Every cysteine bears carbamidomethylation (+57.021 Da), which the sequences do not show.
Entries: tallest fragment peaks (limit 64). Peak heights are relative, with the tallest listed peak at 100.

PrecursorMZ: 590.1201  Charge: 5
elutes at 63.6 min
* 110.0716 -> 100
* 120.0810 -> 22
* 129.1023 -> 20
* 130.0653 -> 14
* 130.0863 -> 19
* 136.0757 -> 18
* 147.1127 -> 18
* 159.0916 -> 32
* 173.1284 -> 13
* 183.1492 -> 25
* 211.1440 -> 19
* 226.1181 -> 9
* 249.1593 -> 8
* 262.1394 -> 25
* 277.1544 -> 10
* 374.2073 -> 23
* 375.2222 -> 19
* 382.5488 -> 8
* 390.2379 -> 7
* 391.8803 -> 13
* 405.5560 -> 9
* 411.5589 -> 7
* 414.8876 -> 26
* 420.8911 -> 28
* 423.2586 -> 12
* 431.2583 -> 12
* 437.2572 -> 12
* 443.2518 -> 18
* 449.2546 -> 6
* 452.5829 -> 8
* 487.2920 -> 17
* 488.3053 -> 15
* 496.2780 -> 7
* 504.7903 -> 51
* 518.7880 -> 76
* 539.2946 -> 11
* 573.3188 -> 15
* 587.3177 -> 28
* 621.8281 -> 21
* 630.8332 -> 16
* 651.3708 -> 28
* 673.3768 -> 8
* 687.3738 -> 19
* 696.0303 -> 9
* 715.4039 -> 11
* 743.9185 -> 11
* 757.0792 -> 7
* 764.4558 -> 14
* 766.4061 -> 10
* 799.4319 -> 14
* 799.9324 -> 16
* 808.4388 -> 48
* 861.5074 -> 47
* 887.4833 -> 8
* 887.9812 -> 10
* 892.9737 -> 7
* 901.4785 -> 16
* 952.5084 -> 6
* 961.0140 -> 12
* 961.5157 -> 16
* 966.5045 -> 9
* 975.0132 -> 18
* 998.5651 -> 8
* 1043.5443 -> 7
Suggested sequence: RNIRYGLYHSLLEWFHPLYLLDK
Estimated probability: 99%
Mods: none; Chemical formula: C142H208N36O33; Theoretical neutral mass: 2945.5705 Da; Precursor mass error: -2.1 ppm; Explained intensity: 81%; Taxon: Homo sapiens; Observed mass: 2945.564 Da; Order not fixed by the main ion series: R1-L7
Fragment annotation:
mz,ion
147.11,y1
262.14,y2
375.22,y3
488.31,y4
651.37,y5
764.46,y6
861.51,y7
431.26,y7++
998.57,y8
573.32,y9++
382.55,y9+++
887.48,y14++
437.26,b7++
518.79,b8++
587.32,b9++
391.88,b9+++
630.83,b10++
420.89,b10+++
687.37,b11++
743.92,b12++
496.28,b12+++
808.44,b13++
539.29,b13+++
901.48,b14++
975.01,b15++
1043.54,b16++
696.03,b16+++
129.10,y1-H2O
130.09,y1-NH3
621.83,b10-H2O++
799.43,b13-H2O++
799.93,b13-NH3++
966.50,b15-NH3++
183.15,internal PL-CO
211.14,internal PL
249.16,internal LY-CO
277.15,internal LY
374.21,internal PLY
390.24,internal LYL
443.25,internal SLLE
487.29,internal PLYL
715.40,internal PLYLLD
110.07,H immonium
120.08,F immonium
136.08,Y immonium
159.09,W immonium
887.98,y14++ iso1

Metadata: Source organism: Homo sapiens. Enzyme used for proteolysis: trypsin. These are HCD spectra.